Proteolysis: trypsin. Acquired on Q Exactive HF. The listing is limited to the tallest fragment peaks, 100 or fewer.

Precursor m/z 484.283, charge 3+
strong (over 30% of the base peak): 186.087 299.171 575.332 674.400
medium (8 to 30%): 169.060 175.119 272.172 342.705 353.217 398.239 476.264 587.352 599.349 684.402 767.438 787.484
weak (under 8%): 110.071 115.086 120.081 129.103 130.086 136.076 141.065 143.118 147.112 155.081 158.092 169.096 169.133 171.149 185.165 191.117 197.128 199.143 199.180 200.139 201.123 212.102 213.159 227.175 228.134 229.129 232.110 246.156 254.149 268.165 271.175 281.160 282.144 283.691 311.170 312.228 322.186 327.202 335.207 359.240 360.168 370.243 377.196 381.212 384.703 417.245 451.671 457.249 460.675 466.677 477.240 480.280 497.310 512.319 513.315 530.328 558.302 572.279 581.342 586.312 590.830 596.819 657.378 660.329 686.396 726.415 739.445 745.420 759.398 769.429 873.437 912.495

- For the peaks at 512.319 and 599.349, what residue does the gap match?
  A difference of 87.030 is observed; it matches serine (S), residue mass 87.032.

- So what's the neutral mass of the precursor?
  The neutral mass is 1449.827 Da, from (m/z − 1.00728) × 3.

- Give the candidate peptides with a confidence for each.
  1) RLLESPAPGIIER [99%]

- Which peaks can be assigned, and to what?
  158.092 is y1-NH3, 175.119 is y1, 342.705 is y6(2+), 417.245 is y3, 512.319 is b4, 530.328 is y4, 581.342 is b5-H2O, 587.352 is y5, 599.349 is b5, 684.402 is y6, 739.445 is a7, 767.438 is b7

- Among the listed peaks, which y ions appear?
  y1, y3, y4, y5 and y6.

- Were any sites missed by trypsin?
  1 in total, after R1.